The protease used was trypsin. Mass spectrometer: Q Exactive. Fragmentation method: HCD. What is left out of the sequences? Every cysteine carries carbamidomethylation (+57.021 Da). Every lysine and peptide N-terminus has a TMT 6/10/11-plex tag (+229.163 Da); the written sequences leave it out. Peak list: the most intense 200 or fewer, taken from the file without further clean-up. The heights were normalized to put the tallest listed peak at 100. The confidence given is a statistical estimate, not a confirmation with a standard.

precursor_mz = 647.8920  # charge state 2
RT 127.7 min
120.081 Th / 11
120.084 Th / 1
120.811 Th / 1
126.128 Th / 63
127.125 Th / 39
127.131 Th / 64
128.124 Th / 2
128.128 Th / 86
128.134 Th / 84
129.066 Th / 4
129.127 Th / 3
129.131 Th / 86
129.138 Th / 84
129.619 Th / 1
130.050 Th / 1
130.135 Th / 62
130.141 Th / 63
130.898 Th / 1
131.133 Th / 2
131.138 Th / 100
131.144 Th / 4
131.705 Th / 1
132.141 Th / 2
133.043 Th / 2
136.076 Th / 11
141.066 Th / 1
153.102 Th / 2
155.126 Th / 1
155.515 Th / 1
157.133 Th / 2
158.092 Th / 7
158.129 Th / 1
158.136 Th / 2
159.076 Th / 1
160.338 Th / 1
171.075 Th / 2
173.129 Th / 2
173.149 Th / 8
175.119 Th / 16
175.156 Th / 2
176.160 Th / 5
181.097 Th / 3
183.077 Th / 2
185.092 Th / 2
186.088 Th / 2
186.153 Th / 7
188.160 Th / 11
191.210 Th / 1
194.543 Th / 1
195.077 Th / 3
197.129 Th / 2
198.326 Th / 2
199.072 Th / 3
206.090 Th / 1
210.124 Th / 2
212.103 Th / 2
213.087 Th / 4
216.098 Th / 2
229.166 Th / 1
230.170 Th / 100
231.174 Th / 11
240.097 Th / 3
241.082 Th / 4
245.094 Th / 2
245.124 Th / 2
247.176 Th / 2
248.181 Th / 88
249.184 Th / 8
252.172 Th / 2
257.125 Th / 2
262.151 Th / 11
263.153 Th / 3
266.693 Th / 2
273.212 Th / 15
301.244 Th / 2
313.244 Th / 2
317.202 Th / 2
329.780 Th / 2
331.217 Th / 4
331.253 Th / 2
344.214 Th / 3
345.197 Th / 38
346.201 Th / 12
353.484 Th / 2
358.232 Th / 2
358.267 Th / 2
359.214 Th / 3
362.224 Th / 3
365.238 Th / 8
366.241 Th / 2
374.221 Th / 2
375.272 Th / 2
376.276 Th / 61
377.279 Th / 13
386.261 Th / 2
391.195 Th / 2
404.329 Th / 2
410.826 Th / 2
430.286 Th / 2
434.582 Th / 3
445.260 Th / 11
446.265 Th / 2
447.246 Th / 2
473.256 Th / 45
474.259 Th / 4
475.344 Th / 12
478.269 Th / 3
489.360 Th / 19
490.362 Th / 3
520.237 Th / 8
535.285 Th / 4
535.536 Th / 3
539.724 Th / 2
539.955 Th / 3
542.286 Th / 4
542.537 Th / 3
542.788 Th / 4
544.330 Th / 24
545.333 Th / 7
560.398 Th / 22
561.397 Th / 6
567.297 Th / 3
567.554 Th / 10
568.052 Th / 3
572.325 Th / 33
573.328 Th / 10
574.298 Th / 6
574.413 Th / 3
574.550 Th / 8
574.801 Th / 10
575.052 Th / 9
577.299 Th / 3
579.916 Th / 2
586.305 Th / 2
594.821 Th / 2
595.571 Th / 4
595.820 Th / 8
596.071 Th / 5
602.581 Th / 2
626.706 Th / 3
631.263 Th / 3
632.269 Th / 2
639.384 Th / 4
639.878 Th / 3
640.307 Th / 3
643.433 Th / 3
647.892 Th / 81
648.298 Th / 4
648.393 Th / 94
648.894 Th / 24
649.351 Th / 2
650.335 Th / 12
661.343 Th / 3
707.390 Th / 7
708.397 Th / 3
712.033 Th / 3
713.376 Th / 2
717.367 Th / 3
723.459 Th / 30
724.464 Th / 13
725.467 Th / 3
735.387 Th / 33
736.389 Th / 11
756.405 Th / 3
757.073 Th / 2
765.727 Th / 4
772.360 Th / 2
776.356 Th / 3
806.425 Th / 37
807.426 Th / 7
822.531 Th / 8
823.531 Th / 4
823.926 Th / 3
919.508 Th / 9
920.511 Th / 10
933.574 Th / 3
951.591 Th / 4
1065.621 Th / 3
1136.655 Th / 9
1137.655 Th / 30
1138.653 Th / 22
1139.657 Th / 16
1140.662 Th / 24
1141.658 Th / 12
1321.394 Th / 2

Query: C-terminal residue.
Lysine [K].

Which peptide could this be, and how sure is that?
1. DQVYALK (confidence 99%)

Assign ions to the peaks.
126.128: tag reporter, 127.125: tag reporter, 127.131: tag reporter, 128.124: tag reporter, 128.128: tag reporter, 128.134: tag reporter, 129.127: tag reporter, 129.131: tag reporter, 129.138: tag reporter, 130.135: tag reporter, 130.141: tag reporter, 131.133: tag reporter, 131.138: tag reporter, 131.144: tag reporter, 132.141: tag reporter isotope, 136.076: immonium Y, 230.170: tag ion, 231.174: tag ion isotope, 317.202: a1, 345.197: b1, 346.201: b1 isotope, 358.267: y1-H2O, 376.276: y1, 377.279: y1 isotope, 391.195: int. QVY, 445.260: a2, 446.265: a2 isotope, 473.256: b2, 474.259: b2 isotope, 489.360: y2, 490.362: y2 isotope, 544.330: a3, 545.333: a3 isotope, 560.398: y3, 561.397: y3 isotope, 572.325: b3, 573.328: b3 isotope, 639.384: parent-NH3++, 647.892: parent++, 648.393: parent++ isotope, 648.894: parent++ 2nd isotope, 707.390: a4, 708.397: a4 isotope, 723.459: y4, 724.464: y4 isotope, 725.467: y4 2nd isotope, 735.387: b4, 736.389: b4 isotope, 806.425: b5, 807.426: b5 isotope, 822.531: y5, 823.531: y5 isotope, 919.508: b6, 920.511: b6 isotope

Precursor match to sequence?
That is an error of -0.3 ppm, since the calculated m/z is 647.8922.